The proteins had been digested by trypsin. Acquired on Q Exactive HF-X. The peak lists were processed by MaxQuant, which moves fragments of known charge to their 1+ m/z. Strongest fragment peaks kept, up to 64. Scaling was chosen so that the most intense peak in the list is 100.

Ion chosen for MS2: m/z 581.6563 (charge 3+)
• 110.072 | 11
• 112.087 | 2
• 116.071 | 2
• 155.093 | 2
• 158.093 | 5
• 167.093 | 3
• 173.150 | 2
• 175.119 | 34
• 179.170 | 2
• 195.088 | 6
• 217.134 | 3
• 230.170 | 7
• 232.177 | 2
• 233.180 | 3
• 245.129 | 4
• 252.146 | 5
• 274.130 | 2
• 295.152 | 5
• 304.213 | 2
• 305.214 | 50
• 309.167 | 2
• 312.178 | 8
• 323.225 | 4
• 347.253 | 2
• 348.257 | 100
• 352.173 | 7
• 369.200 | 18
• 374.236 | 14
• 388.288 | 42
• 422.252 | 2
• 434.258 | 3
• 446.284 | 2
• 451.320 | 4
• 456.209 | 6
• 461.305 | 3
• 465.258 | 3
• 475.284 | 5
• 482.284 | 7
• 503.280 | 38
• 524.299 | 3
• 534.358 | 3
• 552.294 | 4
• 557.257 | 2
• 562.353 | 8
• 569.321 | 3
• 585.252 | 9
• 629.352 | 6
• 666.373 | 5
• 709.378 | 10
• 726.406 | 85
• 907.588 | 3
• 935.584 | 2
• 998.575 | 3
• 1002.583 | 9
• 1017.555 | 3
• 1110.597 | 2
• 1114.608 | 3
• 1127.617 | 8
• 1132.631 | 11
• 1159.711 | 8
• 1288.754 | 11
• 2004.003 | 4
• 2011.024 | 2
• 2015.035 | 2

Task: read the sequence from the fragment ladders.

Neutral mass 1741.947 Da (precursor m/z 581.6563, 3+).

y series | from C-terminus | start H2O + H+ (19.018):
y1 175.119: +156.101 = R
y2 312.178: +137.059 = H
y3 369.200: +57.022 = G
y4 482.284: +113.084 = L/I
y5 629.352: +147.068 = F
y6 726.406: +97.054 = P
End of the y ladder to MH+: 1016.55 = a gap of unknown composition

b series, read from the N-terminus, beginning at a proton (1.007):
b1 456.209: +455.202 = C(+47.98) with the terminal +304.21
b2 585.252: +129.043 = E
b3 1017.555: +432.303 = K(+304.21)
b4 1114.608: +97.053 = P

The peptide in the match is (tmtpro)-C(triox)EK(tmtpro)PFLGHR, at 1741.943 Da by calculation. Caveat: nothing in these steps tells L from I.

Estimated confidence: 0.90
Labelled peaks:
- 726.41: y6
- 305.21: intact tag
- 175.12: y1
- 369.20: y3
- 110.07: imm. H
- 709.38: y6-NH3
- 585.25: b2
- 312.18: y2
- 482.28: y4
- 352.17: y3-NH3
- 456.21: b1
- 629.35: y5
- 158.09: y1-NH3
- 295.15: y2-NH3
- 552.29: internal PFLGH
- 1017.56: b3
- 465.26: y4-NH3
- 1114.61: b4
- 557.26: a2
- 112.09: imm. R-NH3